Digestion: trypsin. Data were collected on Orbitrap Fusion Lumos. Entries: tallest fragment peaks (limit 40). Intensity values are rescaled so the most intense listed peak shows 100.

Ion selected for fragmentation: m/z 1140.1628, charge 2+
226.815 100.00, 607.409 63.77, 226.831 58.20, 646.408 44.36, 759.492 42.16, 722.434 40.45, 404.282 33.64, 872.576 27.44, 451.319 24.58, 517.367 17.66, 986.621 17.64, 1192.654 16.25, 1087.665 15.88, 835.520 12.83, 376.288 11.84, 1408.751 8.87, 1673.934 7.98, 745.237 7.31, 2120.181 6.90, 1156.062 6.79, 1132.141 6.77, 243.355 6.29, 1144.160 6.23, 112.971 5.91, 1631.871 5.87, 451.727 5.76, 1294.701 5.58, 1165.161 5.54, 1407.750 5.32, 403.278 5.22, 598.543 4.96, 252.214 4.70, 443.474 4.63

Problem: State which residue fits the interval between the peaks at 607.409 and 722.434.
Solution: The observed gap, 115.025, agrees with the residue mass of asparagine (N) with deamidation, 115.027.

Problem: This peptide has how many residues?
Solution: It contains 15 residues.

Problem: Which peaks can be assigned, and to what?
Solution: {"y1 +K(tmtpro)": 451.319, "y3 +GV": 607.409, "y4 +N(deam)": 722.434, "y5 +L": 835.520, "y8 +PEM": 1192.654, "y10 +NT": 1407.750, "b1 +(tmtpro)-V": 404.282, "b2 +L": 517.367, "b3 +E": 646.408, "b4 +L": 759.492, "b5 +I": 872.576, "b6 +N": 986.621, "b7 +T": 1087.665, "a1": 376.288, "y10 isotope": 1408.751}

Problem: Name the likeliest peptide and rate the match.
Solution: (tmtpro)-VLELINTPEMLN(deam)GVK(tmtpro)
Conf.: very strong, 99%

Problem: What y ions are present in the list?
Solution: y1, y3, y4, y5, y8 and y10.

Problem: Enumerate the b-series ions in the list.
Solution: b1, b2, b3, b4, b5, b6 and b7.